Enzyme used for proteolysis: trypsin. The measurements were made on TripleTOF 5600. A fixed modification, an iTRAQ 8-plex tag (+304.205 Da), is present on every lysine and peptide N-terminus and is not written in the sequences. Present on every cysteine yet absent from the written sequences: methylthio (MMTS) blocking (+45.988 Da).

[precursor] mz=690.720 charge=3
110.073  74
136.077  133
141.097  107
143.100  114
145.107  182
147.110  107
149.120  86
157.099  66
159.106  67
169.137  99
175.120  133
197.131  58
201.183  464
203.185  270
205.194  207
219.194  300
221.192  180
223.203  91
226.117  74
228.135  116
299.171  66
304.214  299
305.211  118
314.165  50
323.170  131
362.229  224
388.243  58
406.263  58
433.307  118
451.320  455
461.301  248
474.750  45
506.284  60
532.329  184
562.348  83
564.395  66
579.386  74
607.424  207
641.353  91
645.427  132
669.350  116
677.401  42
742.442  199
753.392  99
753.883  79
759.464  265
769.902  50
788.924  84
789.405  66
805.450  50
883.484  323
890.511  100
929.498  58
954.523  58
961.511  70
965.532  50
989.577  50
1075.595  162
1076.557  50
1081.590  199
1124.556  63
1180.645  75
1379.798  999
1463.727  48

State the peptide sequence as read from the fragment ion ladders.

Precursor (3+) at m/z 690.720: neutral mass 2069.138 Da.

Starting from water plus a proton (19.018), the y series reads from the C-terminus:
y1 175.120: +156.102 = R
y2 607.424: +432.304 = K(+304.21)
y(n) 1081.590: +474.166 = an open gap
y(n) 1180.645: +99.055 = V
Final y -> MH+: 889.50 = an open gap

Take a proton (1.007) as the start and read the b series from the N-terminus:
b1 362.229: +361.222 = G with the terminal +304.21
b2 461.301: +99.072 = V
b3 532.329: +71.028 = A
b4 645.427: +113.098 = L/I
b5 759.464: +114.037 = N
b6 890.511: +131.047 = M
b7 989.577: +99.066 = V
b(n) 1463.727: +474.150 = an open gap
MH+ minus water minus the last b ion: 588.41 = a gap (could be K(+304.21) + R, in either order)

The steps fix GVALNMV(474.150 Da)KR, where a mass stands for residues that they leave open. I and L are not distinguished.

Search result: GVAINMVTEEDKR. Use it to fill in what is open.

474.150: TEED, 474.160 by calculation
Whole peptide: calculated 2069.140 Da, measured 2069.138.

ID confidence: 0.99
Assigned peaks: 175.120 = y1 | 299.171 = int. AIN | 304.214 = y2 2+ | 305.211 = intact tag | 362.229 = b1 | 433.307 = a2 | 461.301 = b2 | 532.329 = b3 | 607.424 = y2 | 645.427 = b4 | 742.442 = b5-NH3 | 759.464 = b5 | 769.902 = y10 2+ | 890.511 = b6 | 989.577 = b7 | 1081.590 = y6 | 1180.645 = y7 | 1463.727 = b11